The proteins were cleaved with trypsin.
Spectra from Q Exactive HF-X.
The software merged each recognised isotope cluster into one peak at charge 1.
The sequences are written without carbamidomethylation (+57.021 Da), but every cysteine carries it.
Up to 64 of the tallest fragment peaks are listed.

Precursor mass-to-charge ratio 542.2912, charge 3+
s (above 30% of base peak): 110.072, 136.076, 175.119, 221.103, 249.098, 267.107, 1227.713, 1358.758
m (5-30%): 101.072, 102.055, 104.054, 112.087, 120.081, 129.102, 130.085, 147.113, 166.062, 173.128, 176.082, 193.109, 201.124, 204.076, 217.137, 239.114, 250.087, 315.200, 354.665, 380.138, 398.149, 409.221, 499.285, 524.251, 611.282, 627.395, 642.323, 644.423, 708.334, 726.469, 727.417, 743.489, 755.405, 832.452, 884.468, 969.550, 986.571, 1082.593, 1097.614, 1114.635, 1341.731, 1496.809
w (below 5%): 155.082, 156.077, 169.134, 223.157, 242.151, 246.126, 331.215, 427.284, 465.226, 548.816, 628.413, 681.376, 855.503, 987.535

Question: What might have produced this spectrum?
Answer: EHMIQNEVSILRR
Probability: 0.99
Other possibilities: none found

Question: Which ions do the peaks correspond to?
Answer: 1358.758 y11 | 249.098 b2-H2O | 1227.713 y10 | 110.072 H immonium | 267.107 b2 | 175.119 y1 | 1114.635 y9 | 380.138 b3-H2O | 1097.614 y9-NH3 | 743.489 y6 | 398.149 b3 | 627.395 y5-NH3 | 986.571 y8 | 969.550 y8-NH3 | 102.055 a1 | 644.423 y5 | 101.072 Q immonium | 112.087 R-NH3 immonium | 201.124 int. SI | 239.114 a2 | 1341.731 y11-NH3 | 173.128 int. SI-CO | 726.469 y6-NH3 | 104.054 M immonium | 855.503 y7-NH3 | 548.816 y9-H2O 2+ | 427.284 y3-NH3 | 331.215 y2 | 242.151 int. IQ

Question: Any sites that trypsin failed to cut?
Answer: Missed sites: 1, after R12.